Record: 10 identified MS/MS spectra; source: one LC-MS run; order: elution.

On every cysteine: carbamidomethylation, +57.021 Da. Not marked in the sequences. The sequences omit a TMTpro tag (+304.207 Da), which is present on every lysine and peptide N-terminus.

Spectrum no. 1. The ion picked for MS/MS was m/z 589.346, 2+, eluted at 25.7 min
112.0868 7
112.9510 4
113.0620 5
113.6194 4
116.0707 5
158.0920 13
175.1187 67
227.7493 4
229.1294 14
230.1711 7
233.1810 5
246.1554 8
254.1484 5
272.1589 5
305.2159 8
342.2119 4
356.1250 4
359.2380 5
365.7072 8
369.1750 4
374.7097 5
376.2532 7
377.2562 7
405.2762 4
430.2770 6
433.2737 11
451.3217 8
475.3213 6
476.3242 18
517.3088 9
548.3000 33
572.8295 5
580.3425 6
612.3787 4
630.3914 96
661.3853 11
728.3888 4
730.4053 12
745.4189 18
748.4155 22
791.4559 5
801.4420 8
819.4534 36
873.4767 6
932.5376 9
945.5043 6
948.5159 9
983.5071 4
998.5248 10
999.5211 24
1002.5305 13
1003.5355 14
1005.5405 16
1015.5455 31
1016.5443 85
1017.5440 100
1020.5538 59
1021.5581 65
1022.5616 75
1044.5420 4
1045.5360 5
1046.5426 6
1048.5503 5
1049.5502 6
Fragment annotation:
112.0868 imm. R-NH3
158.0920 y1-NH3
175.1187 y1
229.1294 y2-NH3
246.1554 y2
254.1484 LSA-H2O internal
272.1589 LSA internal
305.2159 tag ion
342.2119 y3-NH3
359.2380 y3
405.2762 a1
430.2770 y4
433.2737 b1
517.3088 y5
548.3000 b2
580.3425 precursor-H2O++
612.3787 y6-H2O
630.3914 y6
661.3853 b3
728.3888 y7-NH3
730.4053 b4-H2O
745.4189 y7
748.4155 b4
791.4559 a5
801.4420 b5-H2O
819.4534 b5
932.5376 b6
Possible sequences:
1. QDLSAIAR (prob. 0.99)
Calculated monoisotopic mass: 1176.6787 Da
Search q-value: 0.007
Stretches of unproven order: none

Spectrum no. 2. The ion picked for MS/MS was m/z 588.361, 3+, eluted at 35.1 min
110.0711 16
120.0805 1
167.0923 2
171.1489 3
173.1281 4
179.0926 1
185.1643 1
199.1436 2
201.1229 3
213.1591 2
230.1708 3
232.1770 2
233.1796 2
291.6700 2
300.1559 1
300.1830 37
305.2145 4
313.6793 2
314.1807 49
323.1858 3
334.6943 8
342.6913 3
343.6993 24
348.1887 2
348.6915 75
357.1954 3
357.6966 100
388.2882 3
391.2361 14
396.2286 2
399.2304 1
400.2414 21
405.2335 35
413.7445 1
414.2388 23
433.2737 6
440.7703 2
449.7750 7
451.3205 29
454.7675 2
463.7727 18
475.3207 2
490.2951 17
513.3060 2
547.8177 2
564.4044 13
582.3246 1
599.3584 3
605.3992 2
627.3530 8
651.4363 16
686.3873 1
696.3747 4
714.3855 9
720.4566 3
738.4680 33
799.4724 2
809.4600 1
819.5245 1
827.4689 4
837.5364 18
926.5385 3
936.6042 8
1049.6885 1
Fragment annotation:
110.0711 imm. H
171.1489 VV-CO internal
173.1281 SI-CO internal
185.1643 IV-CO internal
199.1436 VV internal
201.1229 SI internal
213.1591 IV internal
305.2145 tag ion
314.1807 b3++
348.6915 b4-H2O++
357.6966 b4++
405.2335 b5-H2O++
414.2388 b5++
433.2737 b1
451.3205 y1
454.7675 b6-H2O++
463.7727 b6++
490.2951 b2
513.3060 b7++
547.8177 b8-H2O++
564.4044 y2
599.3584 a3
627.3530 b3
651.4363 y3
686.3873 a4
696.3747 b4-H2O
714.3855 b4
720.4566 y4-H2O
738.4680 y4
799.4724 a5
809.4600 b5-H2O
819.5245 y5-H2O
827.4689 b5
837.5364 y5
926.5385 b6
936.6042 y6
1049.6885 y7
Possible sequences:
1. QGHSIVVSSLK (prob. 0.99)
Calculated monoisotopic mass: 1762.0598 Da
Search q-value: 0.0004
Stretches of unproven order: none

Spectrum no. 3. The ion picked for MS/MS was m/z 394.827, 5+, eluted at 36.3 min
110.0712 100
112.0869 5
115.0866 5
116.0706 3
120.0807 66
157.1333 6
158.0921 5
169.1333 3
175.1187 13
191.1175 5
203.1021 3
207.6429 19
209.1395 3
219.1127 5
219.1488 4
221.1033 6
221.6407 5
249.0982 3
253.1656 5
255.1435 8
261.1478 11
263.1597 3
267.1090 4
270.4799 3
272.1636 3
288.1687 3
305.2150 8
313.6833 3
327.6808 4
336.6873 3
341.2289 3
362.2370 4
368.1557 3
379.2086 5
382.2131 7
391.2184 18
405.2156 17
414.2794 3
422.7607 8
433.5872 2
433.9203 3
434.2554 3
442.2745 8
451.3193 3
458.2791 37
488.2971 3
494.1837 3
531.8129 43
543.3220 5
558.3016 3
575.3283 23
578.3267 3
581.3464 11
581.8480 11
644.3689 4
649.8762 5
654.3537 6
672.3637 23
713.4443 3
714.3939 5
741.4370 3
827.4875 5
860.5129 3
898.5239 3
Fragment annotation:
110.0712 imm. H
112.0869 imm. R-NH3
120.0807 imm. F
158.0921 y1-NH3
175.1187 y1
191.1175 FA-CO internal
219.1127 FA internal
221.6407 b1++
249.0982 EH-H2O internal
263.1597 b2-H2O++
267.1090 EH internal
270.4799 b4+++
272.1636 b2++
288.1687 y5++
305.2150 tag ion
327.6808 b3-H2O++
336.6873 b3++
341.2289 ALR internal
368.1557 TEH internal
379.2086 y3
405.2156 b4++
414.2794 a1
422.7607 y7++
433.5872 y11+++
433.9203 y11+++ 13C
434.2554 y11+++ 13C2
442.2745 b1
458.2791 y8++
488.2971 FALR internal
531.8129 y9++
543.3220 b2
558.3016 y5-NH3
575.3283 y5
581.3464 y10++
581.8480 y10++ 13C
644.3689 a3
649.8762 y11++
654.3537 b3-H2O
672.3637 b3
714.3939 y12++
827.4875 y7-NH3
898.5239 y8-NH3
Possible sequences:
1. HTEHVFALRPVGFR (prob. 0.99)
Calculated monoisotopic mass: 1969.0971 Da
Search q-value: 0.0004
Stretches of unproven order: L8-R9, P10-V11, G12-F13

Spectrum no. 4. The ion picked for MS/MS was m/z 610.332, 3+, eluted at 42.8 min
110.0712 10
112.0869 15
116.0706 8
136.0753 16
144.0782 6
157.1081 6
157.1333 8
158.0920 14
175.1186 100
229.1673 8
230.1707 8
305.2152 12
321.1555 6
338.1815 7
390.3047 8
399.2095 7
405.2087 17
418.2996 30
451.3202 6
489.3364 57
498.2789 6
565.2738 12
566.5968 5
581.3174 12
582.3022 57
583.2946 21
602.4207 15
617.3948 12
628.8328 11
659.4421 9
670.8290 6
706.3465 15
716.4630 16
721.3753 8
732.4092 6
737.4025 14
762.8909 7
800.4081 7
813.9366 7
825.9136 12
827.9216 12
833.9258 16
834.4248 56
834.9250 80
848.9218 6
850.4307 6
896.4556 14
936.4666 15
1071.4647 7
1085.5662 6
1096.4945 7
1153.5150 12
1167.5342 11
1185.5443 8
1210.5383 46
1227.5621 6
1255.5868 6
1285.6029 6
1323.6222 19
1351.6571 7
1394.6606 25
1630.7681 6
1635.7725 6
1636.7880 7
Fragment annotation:
112.0869 imm. R-NH3
136.0753 imm. Y
157.1081 y1-H2O
158.0920 y1-NH3
175.1186 y1
305.2152 tag ion
321.1555 y2-NH3
338.1815 y2
390.3047 a1
418.2996 b1
489.3364 b2
565.2738 y4-NH3
582.3022 y4
602.4207 b3
659.4421 b4
670.8290 y11++
706.3465 y12++
716.4630 b5
721.3753 y5-NH3
737.4025 b11-H2O++
936.4666 y7-NH3
1096.4945 y8-NH3
1153.5150 y9-NH3
1210.5383 y10-NH3
1227.5621 y10
1323.6222 y11-NH3
1394.6606 y12-NH3
Possible sequences:
1. LALGGCTNRPFYR (prob. 0.99)
Calculated monoisotopic mass: 1827.9739 Da
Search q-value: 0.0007
Stretches of unproven order: C6-R9, P10-F11

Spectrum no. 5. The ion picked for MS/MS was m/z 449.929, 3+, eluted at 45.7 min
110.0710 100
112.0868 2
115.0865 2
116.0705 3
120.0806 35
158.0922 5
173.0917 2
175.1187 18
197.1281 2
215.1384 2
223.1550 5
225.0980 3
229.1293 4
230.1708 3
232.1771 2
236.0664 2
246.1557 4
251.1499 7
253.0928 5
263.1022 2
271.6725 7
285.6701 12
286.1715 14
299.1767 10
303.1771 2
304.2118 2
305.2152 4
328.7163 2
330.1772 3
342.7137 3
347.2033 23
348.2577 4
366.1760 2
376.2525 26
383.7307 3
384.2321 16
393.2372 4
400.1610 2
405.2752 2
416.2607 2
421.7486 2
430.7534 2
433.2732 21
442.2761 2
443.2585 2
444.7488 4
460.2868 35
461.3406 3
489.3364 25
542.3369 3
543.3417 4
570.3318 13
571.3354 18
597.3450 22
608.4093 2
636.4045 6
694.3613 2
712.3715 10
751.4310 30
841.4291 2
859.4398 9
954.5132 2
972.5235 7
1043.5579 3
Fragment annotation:
110.0710 imm. H
112.0868 imm. R-NH3
120.0806 imm. F
158.0922 y1-NH3
173.0917 TA internal
175.1187 y1
197.1281 LT-H2O internal
215.1384 LT internal
223.1550 HL-CO internal
225.0980 DH-CO internal
229.1293 y2-NH3
246.1557 y2
251.1499 HL internal
253.0928 DH internal
263.1022 FD internal
299.1767 y5++
305.2152 tag ion
330.1772 y3-NH3
347.2033 y3
348.2577 a1
366.1760 DHL internal
376.2525 b1
400.1610 FDH internal
442.2761 y4-H2O
443.2585 y4-NH3
444.7488 b5++
460.2868 y4
461.3406 a2
489.3364 b2
597.3450 y5
608.4093 a3
636.4045 b3
694.3613 y6-H2O
712.3715 y6
751.4310 b4
841.4291 y7-H2O
859.4398 y7
954.5132 y8-H2O
972.5235 y8
Possible sequences:
1. ALFDHLTAR (prob. 0.99)
Calculated monoisotopic mass: 1346.7631 Da
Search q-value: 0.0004
Stretches of unproven order: none

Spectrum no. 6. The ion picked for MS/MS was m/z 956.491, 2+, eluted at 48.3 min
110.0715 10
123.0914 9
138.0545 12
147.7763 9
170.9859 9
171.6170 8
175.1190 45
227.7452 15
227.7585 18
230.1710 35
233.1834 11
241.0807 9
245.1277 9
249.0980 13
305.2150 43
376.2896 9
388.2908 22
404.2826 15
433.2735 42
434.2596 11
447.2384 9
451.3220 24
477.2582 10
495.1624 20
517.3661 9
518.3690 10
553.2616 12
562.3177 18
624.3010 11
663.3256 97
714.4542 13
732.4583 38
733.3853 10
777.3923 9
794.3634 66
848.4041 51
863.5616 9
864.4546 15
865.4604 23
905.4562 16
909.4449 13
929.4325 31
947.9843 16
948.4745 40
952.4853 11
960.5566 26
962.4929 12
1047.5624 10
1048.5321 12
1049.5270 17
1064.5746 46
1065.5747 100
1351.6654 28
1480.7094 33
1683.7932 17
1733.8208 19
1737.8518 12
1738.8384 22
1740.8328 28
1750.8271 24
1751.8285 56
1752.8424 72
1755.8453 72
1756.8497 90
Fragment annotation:
175.1190 y1
305.2150 tag ion
433.2735 b1
562.3177 b2
733.3853 b4
848.4041 b5
864.4546 y8
947.9843 precursor-NH3++
1047.5624 y10-NH3
1048.5321 b7
1064.5746 y10
1737.8518 b14
Possible sequences:
1. QENGDLSPFSGTSLR (prob. 0.90)
Calculated monoisotopic mass: 1910.9659 Da
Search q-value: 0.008
Stretches of unproven order: N3-G4, L6-S7, P8-L14

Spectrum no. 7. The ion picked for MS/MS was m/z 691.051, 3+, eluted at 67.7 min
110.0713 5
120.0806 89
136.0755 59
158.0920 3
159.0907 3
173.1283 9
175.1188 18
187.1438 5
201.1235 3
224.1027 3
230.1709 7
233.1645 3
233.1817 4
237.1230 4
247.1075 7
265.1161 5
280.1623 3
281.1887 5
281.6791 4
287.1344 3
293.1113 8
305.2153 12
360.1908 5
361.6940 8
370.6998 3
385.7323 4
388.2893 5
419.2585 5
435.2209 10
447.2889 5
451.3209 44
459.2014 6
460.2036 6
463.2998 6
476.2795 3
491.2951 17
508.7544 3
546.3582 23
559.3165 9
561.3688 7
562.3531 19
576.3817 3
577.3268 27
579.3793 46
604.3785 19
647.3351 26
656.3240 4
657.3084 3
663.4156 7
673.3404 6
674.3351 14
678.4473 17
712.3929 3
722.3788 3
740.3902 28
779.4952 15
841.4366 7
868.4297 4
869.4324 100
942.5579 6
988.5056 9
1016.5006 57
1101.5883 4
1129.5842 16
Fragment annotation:
120.0806 imm. F
136.0755 imm. Y
173.1283 TV-CO internal
201.1235 TV internal
237.1230 TY-CO internal
247.1075 TY-H2O internal
265.1161 TY internal
281.6791 y2-NH3++
293.1113 YE internal
305.2153 tag ion
419.2585 b1
451.3209 y1
476.2795 b2
559.3165 b3-H2O
561.3688 y2-H2O
562.3531 y2-NH3
577.3268 b3
579.3793 y2
678.4473 y3
712.3929 a4
722.3788 b4-H2O
740.3902 b4
779.4952 y4
841.4366 a5
869.4324 b5
942.5579 y5
988.5056 a6
1016.5006 b6
1101.5883 a7
1129.5842 b7
Possible sequences:
1. NGTYEFLYTVQK (prob. 0.99)
Calculated monoisotopic mass: 2070.1283 Da
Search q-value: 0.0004
Stretches of unproven order: none

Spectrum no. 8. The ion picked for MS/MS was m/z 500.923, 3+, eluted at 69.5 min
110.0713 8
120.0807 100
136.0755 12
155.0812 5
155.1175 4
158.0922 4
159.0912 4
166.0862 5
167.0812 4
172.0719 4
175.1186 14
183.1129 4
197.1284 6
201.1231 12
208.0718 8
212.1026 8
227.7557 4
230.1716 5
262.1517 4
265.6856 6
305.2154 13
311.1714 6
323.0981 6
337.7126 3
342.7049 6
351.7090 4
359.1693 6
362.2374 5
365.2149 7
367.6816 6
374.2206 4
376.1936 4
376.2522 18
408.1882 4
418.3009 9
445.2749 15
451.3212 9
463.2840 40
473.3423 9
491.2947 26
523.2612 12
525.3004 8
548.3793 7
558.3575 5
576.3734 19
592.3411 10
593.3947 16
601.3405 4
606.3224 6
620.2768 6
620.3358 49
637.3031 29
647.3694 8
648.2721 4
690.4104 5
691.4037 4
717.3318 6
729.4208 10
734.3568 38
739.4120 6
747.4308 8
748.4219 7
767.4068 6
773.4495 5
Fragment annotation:
120.0807 imm. F
158.0922 y1-NH3
159.0912 imm. W
175.1186 y1
212.1026 PN internal
262.1517 y2
305.2154 tag ion
359.1693 y3-NH3
367.6816 y6++
376.1936 y3
491.2947 b1
523.2612 y4
592.3411 a2
620.2768 y5-NH3
620.3358 b2
637.3031 y5
717.3318 y6-NH3
734.3568 y6
739.4120 a3
767.4068 b3
Possible sequences:
1. WEFPNFNSR (prob. 0.99)
Calculated monoisotopic mass: 1499.7482 Da
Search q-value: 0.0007
Stretches of unproven order: none

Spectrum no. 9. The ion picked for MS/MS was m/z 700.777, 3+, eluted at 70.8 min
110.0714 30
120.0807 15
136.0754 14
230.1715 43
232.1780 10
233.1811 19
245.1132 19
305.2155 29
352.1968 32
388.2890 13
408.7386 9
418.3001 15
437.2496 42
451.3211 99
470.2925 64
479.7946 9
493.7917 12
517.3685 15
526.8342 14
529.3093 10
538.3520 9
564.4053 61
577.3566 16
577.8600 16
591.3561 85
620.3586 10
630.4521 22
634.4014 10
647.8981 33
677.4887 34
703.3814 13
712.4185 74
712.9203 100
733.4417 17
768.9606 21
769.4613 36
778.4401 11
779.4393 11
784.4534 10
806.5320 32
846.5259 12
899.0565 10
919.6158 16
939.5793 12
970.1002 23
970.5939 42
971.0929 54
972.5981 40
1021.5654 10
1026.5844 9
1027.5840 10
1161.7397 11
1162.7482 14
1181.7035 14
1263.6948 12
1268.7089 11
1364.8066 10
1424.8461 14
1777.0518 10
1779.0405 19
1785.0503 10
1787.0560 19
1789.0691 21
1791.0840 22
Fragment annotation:
305.2155 tag ion
451.3211 y1
470.2925 b3++
526.8342 b4++
564.4053 y2
591.3561 b5++
647.8981 b6++
677.4887 y3
712.4185 b7++
712.9203 b7++ 13C
768.9606 b8++
769.4613 b8++ 13C
806.5320 y4
919.6158 y5
939.5793 b3
1161.7397 y7
1162.7482 y7 13C
1181.7035 b5
Possible sequences:
1. KSDLEIELLK (prob. 0.99)
Calculated monoisotopic mass: 2099.3023 Da
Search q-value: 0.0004
Stretches of unproven order: K1-D3

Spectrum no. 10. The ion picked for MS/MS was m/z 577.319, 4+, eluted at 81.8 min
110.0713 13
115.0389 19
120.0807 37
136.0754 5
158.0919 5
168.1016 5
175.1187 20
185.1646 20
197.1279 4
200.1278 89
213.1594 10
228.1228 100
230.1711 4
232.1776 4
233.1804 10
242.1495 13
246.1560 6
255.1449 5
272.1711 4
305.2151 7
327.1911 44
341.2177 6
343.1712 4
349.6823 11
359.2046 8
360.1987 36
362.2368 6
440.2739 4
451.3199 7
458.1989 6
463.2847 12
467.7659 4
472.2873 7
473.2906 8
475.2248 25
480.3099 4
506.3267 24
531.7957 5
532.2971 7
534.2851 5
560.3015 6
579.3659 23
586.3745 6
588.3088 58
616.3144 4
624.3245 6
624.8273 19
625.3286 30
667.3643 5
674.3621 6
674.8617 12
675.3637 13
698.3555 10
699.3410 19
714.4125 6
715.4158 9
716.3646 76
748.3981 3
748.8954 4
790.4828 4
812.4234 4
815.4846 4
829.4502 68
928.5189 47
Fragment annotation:
110.0713 imm. H
120.0807 imm. F
158.0919 y1-NH3
175.1187 y1
255.1449 y2-NH3
272.1711 y2
305.2151 tag ion
359.2046 y3
472.2873 y4
624.3245 b9++
714.4125 y6
Possible sequences:
1. HSHGPLQADVFVELLSPR (prob. 0.90)
Calculated monoisotopic mass: 2305.2504 Da
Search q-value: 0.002
Stretches of unproven order: H1-D9, V10-V12, E13-L14

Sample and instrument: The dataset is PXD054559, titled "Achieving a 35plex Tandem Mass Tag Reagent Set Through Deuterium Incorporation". Sample source (organism): Homo sapiens. Sample details: material: cells. Proteins were subjected to digestion with trypsin. Fragmentation by HCD.